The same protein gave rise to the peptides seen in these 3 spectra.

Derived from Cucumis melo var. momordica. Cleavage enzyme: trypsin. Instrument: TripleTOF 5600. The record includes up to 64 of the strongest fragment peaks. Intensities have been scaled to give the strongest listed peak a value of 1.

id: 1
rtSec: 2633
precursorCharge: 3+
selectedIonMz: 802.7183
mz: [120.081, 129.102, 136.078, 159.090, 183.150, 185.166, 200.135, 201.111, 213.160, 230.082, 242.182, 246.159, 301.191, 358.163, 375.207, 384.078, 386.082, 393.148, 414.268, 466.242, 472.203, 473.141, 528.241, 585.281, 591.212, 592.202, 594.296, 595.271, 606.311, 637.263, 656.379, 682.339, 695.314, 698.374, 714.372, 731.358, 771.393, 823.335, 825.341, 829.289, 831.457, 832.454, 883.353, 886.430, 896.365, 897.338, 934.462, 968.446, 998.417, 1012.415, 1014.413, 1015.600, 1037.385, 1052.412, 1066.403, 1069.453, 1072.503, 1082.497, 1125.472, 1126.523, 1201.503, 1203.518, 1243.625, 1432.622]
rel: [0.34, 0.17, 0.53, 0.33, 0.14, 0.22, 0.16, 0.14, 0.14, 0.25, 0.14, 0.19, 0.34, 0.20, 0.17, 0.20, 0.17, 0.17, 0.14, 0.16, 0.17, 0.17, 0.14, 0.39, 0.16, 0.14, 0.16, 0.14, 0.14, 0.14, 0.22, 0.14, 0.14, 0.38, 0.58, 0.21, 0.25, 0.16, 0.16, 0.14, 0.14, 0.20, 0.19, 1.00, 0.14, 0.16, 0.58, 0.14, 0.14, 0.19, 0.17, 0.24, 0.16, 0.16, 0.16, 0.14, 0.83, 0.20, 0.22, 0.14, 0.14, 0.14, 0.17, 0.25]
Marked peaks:
mz,ion
301.191,y3+ +GPK
414.268,y4+ +L
656.379,y7+ +GNA
771.393,y8+ +D
886.430,y9+ +D
1072.503,y10+ +W
1432.622,y13+ +DNM
472.203,b4+
585.281,b5+ +L
698.374,b6+ +I
129.102,y1-H2O+
528.241,y10-NH3++
358.163,int. LDE
136.078,immonium Y
159.090,immonium W
Best match: NLDELILYDNMWDDGNALGPK
How sure: 99%

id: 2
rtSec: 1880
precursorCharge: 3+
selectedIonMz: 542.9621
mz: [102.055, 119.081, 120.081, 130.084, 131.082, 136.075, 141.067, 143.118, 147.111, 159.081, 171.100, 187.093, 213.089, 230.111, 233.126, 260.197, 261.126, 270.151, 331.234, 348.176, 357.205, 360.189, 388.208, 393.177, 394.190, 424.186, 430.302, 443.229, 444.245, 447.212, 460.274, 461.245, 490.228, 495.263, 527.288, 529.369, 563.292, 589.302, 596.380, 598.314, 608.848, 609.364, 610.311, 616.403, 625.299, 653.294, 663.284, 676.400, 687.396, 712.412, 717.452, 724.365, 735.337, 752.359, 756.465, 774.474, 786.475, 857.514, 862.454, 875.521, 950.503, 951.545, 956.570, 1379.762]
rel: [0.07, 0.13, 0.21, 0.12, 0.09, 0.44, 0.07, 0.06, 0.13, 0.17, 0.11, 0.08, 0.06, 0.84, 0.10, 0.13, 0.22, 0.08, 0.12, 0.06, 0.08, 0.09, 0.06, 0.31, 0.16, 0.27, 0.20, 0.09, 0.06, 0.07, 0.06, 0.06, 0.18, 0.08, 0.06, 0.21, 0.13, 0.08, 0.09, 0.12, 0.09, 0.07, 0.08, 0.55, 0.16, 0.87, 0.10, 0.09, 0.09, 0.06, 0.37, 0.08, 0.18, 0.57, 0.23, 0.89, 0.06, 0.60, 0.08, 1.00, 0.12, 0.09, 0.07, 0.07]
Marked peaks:
mz,ion
147.111,y1+ +K
260.197,y2+ +I
331.234,y3+ +A
430.302,y4+ +V
529.369,y5+ +V
616.403,y6+ +S
717.452,y7+ +T
774.474,y8+ +G
875.521,y9+ +T
230.111,b2+ +TQ
393.177,b3+ +Y
490.228,b4+ +P
653.294,b5+ +Y
752.359,b6+ +V
130.084,y1-NH3+
756.465,y8-H2O+
857.514,y9-H2O+
956.570,y10-H2O+
608.848,y12-H2O++
1379.762,y13-H2O+
213.089,b2-NH3+
735.337,b6-NH3+
625.299,a5+
724.365,a6+
360.189,int. PYV
424.186,int. YPY
136.075,immonium Y
Best match: TQYPYVTGTSVVAIK
How sure: 99%

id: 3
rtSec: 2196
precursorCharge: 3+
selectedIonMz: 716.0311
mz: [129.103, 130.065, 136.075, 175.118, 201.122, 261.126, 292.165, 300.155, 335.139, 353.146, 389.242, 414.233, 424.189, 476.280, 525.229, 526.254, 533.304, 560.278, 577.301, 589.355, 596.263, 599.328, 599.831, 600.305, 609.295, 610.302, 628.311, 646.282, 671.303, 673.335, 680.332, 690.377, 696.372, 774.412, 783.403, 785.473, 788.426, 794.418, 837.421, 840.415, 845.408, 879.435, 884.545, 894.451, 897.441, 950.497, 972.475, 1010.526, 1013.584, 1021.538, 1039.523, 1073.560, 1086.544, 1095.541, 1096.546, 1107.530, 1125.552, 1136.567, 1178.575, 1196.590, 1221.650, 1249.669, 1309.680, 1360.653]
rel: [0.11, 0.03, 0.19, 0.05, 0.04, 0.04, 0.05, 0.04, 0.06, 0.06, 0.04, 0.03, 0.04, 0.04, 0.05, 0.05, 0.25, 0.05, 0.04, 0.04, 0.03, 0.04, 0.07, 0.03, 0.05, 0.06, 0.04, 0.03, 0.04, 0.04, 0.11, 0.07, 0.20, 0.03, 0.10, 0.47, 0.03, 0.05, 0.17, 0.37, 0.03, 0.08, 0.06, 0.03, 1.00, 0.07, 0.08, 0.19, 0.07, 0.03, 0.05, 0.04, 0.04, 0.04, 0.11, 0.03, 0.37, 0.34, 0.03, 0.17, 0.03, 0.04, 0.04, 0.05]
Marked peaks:
mz,ion
175.118,y1+ +R
476.280,y4+ +STL
533.304,y5+ +G
696.372,y6+ +Y
783.403,y7+ +S
840.415,y8+ +G
897.441,y9+ +G
1010.526,y10+ +L
1125.552,y11+ +D
1196.590,y12+ +A
1309.680,y13+ +I
292.165,b2+ +YK
577.301,b5+ +DGI
690.377,b6+ +L
837.421,b7+ +M(+15.99)
950.497,b8+ +I
1021.538,b9+ +A
1136.567,b10+ +D
1249.669,b11+ +L
879.435,b17++
1107.530,y11-H2O+
1178.575,y12-H2O+
560.278,b5-NH3+
673.335,b13-H2O++
1221.650,a11+
261.126,int. LM(+15.99)
300.155,int. IAD
414.233,int. KDGI
136.075,immonium Y
Best match: YKDGILM(+15.99)IADLGGSYGSTLR
How sure: 99%

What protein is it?
Proteasome subunit beta (E5676_scaffold84G00450, A0A5D3CQV9).

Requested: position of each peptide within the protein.
TQYPYVTGTSVVAIK (23-37), YKDGILMIADLGGSYGSTLR (38-57), NLDELILYDNMWDDGNALGPK (88-108).

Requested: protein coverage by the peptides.
56 of 245 residues; coverage 23%.